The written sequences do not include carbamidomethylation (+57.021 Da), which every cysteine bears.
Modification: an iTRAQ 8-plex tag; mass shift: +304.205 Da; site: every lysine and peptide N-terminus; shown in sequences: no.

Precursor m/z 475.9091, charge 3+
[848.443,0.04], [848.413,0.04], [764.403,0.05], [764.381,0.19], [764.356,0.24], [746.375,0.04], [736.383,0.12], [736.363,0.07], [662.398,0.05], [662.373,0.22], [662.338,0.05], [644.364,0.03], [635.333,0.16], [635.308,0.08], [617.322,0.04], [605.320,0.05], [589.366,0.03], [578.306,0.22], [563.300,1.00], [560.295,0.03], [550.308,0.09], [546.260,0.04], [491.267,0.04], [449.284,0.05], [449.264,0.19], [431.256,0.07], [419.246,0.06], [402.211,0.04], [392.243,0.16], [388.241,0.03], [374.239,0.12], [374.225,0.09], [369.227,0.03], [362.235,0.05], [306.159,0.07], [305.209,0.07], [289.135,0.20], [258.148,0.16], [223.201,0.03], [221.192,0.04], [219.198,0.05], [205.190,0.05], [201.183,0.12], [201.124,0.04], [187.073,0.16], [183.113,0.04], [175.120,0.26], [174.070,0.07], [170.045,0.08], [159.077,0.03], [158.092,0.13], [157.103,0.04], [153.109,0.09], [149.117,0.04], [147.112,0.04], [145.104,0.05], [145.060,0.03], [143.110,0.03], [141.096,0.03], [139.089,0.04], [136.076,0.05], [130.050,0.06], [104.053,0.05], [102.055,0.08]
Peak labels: [(175.120, "y1+ +R"), (306.159, "y2+ +M"), (419.246, "y3+ +L"), (563.300, "y5+ +SG"), (662.373, "y6+ +V"), (848.443, "y8+ +GE"), (392.243, "b1+ +S"), (449.264, "b2+ +G"), (578.306, "b3+ +E"), (635.333, "b4+ +G"), (764.381, "b5+ +E"), (158.092, "y1-NH3+"), (289.135, "y2-NH3+"), (402.211, "y3-NH3+"), (546.260, "y5-NH3+"), (644.364, "y6-H2O+"), (431.256, "b2-H2O+"), (560.295, "b3-H2O+"), (617.322, "b4-H2O+"), (746.375, "b5-H2O+"), (550.308, "a3+"), (736.383, "a5+"), (145.060, "int SG"), (159.077, "int GE-CO"), (187.073, "int GE"), (258.148, "int SGL"), (102.055, "Imm-E"), (104.053, "Imm-M")]
Possible identities: {"SGEGEVSGLMR": 0.99}
Theoretical neutral mass: 1424.7236 Da | Source protein: Tripartite motif containing 28 (TRIM28, A0ABI8AP92) | Position in protein: 470-480 | Residues whose order the peaks leave open: S7-G8

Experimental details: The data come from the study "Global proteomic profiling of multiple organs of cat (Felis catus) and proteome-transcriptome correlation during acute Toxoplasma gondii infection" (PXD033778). Sample origin: Felis catus. Cats were orally infected with Toxoplasma gondii PRU cysts or given PBS, and six organs were harvested on day 7 post-infection. iTRAQ 8-plex proteomics compared infected and control cats in each organ. The sample: time: 7 days post-infection. Enzyme used for proteolysis: trypsin. Run on TripleTOF 5600.